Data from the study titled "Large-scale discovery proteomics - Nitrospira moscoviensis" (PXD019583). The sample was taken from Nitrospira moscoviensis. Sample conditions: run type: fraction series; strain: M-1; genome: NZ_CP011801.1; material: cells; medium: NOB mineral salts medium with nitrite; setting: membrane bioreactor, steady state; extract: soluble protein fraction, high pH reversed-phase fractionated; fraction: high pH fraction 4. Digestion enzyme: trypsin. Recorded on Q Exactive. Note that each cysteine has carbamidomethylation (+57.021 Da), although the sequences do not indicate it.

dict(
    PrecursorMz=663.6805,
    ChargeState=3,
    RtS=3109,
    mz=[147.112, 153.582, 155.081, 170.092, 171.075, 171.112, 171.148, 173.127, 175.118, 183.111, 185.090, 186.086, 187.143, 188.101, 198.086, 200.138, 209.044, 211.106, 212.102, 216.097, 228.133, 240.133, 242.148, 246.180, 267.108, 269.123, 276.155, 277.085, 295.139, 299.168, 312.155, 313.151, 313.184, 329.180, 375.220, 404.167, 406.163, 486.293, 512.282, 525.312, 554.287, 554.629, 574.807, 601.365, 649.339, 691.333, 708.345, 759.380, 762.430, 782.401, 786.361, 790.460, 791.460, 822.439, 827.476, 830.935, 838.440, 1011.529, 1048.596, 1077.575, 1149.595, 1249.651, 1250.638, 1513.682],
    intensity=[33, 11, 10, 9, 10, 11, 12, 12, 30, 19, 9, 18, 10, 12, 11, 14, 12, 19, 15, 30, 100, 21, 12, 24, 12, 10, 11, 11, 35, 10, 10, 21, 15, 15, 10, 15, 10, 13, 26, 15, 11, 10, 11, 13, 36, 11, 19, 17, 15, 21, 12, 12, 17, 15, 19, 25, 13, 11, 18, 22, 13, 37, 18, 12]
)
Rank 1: INTPGGTVTASDIIHHEVK (confidence 0.99)
Modified residues: none
Calculated mass: 1988.0327 Da
Source protein: Putative Signal peptide peptidase SppA (NITMOv2_3323, A0A0K2GFI8)
Position in protein: 91-109
Measured neutral mass: 1988.020 Da
Residues whose order the peaks leave open: I1-N2, G5-V8, S11-I13
Assignments: 228.133 is b2, 1249.651 is y11, 649.339 is y5, 295.139 is internal NTP-H2O, 147.112 is y1, 216.097 is internal GGT, 512.282 is y4, 830.935 is y16++, 246.180 is y2, 1077.575 is y9, 313.151 is internal NTP, 782.401 is y15++, 211.106 is b2-NH3, 329.180 is b3, 762.430 is y6, 212.102 is internal PGG, 404.167 is internal HHE, 822.439 is y16-NH3++, 200.138 is a2, 574.807 is y10++, 554.287 is y16+++, 198.086 is internal GGT-H2O, 375.220 is y3, 312.155 is b3-NH3